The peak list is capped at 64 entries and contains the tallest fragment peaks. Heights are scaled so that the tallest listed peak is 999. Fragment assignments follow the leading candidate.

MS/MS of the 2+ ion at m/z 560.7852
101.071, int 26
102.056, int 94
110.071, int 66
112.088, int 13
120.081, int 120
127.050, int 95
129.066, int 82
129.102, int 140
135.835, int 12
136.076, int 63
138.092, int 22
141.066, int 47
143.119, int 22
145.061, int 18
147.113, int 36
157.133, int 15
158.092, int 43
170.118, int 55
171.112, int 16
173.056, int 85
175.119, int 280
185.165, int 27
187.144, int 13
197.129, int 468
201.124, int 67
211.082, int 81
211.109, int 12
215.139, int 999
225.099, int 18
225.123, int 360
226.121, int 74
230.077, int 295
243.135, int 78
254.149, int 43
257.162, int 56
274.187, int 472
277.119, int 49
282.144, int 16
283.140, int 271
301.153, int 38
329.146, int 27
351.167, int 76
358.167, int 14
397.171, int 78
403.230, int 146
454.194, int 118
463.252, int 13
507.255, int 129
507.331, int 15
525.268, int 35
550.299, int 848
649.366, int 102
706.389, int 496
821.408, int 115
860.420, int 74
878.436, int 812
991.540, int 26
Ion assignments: {"102.056": "a1", "112.088": "imm. R-17", "120.081": "imm. F", "143.119": "int. LG-28", "145.061": "int. GD-28", "158.092": "y1-17", "171.112": "int. LG", "173.056": "int. GD", "175.119": "y1", "215.139": "a2", "225.123": "b2-18", "230.077": "int. GDG", "243.135": "b2", "257.162": "y2-17", "274.187": "y2", "277.119": "int. FE", "282.144": "b3-18", "329.146": "int. GDGV", "397.171": "b4-18", "403.230": "y3", "454.194": "b5-18", "550.299": "y4", "649.366": "y5", "706.389": "y6", "821.408": "y7", "860.420": "y8-18", "878.436": "y8"}
ID: ELGDGVFEVR
Confidence in the match: 99%
PTMs: none | Precursor error: -0.2 ppm | Backbone bonds with an ion: 8 of 9 | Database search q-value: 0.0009 | Species: Bacillus subtilis | Neutral mass: 1119.556 Da | Residues the ladder does not order: E1-L2

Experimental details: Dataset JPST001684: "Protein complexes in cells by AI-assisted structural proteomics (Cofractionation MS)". Sample species: Bacillus subtilis subsp. subtilis str. 168. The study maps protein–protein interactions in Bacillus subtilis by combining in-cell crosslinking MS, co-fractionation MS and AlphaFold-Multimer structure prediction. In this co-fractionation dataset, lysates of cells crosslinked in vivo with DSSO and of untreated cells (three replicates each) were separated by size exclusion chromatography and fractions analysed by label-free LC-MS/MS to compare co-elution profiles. The protease used was trypsin. Acquired on Q Exactive.